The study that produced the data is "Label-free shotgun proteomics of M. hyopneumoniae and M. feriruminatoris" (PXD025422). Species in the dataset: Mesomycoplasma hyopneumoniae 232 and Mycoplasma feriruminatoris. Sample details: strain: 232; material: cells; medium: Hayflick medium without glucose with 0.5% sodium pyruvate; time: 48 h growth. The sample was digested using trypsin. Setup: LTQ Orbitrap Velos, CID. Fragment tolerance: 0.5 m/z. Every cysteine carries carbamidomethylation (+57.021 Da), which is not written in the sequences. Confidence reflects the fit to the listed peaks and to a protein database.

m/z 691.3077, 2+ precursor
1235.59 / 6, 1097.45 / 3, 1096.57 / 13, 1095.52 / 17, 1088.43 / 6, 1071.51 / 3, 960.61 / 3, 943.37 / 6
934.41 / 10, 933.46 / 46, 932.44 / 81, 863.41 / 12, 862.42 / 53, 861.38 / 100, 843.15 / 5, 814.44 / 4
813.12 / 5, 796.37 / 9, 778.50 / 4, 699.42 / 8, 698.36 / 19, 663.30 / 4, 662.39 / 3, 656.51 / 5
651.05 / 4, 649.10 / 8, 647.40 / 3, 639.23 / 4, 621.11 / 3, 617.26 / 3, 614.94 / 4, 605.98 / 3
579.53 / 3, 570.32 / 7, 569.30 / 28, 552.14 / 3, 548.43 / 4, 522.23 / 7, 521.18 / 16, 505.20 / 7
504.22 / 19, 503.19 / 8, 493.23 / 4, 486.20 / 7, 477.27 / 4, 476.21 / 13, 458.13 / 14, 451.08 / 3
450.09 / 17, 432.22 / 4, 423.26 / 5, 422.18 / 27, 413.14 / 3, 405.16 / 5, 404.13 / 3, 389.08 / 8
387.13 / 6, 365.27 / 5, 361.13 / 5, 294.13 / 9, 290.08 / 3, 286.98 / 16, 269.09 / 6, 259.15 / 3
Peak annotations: [(294.13, "y2 +FK"), (365.27, "y3 +A"), (569.30, "y5 +FG"), (698.36, "y6 +E"), (861.38, "y7 +Y"), (932.44, "y8 +A"), (1095.52, "y9 +Y"), (548.43, "y9²⁺"), (286.98, "b3 +DGN"), (450.09, "b4 +Y"), (521.18, "b5 +A"), (1088.43, "b10"), (1235.59, "b11 +F"), (404.13, "y4-H2O"), (405.16, "y4-NH3"), (269.09, "b3-H2O"), (432.22, "b4-H2O"), (503.19, "b5-H2O"), (504.22, "b5-NH3"), (796.37, "b7-NH3"), (943.37, "b8-NH3"), (259.15, "a3"), (493.23, "a5"), (422.18, "y4 or a4"), (451.08, "b4+i"), (505.20, "b5-NH3+i"), (522.23, "b5+i"), (570.32, "y5+i"), (699.42, "y6+i"), (862.42, "y7+i"), (933.46, "y8+i"), (1096.57, "y9+i")]
Proposed peptide: DGNYAYEFGAFK - 0.99
Formula: C65H84N14O20; Calculated mass: 1380.5986 Da; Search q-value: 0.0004; Protein match: Protein p97 cilium adhesin (P97, Q601L9); Cleavage: one end was not made by the enzyme